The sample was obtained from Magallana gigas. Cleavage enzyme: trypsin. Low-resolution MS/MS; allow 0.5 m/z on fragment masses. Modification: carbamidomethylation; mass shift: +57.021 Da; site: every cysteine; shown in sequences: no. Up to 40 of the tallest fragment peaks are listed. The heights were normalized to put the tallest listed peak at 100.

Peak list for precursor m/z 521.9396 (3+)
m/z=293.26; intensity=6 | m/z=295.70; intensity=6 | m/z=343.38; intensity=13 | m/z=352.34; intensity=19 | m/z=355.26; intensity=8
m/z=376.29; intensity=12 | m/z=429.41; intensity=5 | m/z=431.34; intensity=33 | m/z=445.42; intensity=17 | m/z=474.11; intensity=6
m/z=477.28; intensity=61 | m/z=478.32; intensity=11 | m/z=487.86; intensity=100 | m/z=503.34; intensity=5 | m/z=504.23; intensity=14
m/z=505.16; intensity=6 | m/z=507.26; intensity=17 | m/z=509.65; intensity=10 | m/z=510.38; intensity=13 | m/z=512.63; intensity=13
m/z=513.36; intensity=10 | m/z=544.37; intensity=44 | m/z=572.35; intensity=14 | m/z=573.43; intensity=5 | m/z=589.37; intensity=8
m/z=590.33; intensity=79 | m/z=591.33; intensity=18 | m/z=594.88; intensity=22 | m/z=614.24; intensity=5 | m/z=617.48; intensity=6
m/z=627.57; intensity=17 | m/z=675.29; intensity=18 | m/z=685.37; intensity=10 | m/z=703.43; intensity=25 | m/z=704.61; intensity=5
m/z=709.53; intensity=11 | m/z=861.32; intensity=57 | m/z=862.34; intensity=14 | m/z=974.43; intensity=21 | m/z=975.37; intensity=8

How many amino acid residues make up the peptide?
Peptide length = 13 residues.

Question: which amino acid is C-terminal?
That is lysine (K).

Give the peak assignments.
293.26 [b2], 295.70 [y5++], 343.38 [y6-H2O++], 352.34 [y6++], 376.29 [y3], 431.34 [b7++], 445.42 [y7++], 477.28 [y4], 478.32 [y4 isotope], 487.86 [b8++], 507.26 [b4], 544.37 [b9++], 572.35 [y5-H2O], 573.43 [y5-H2O isotope], 590.33 [y5], 591.33 [y5 isotope], 594.88 [b10++], 627.57 [y11-H2O++], 675.29 [b6], 685.37 [y6-H2O], 703.43 [y6], 704.61 [y6 isotope], 709.53 [b12++], 861.32 [b7], 862.34 [b7 isotope], 974.43 [b8], 975.37 [b8 isotope]

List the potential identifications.
YEDVPAWILTQTK, 99%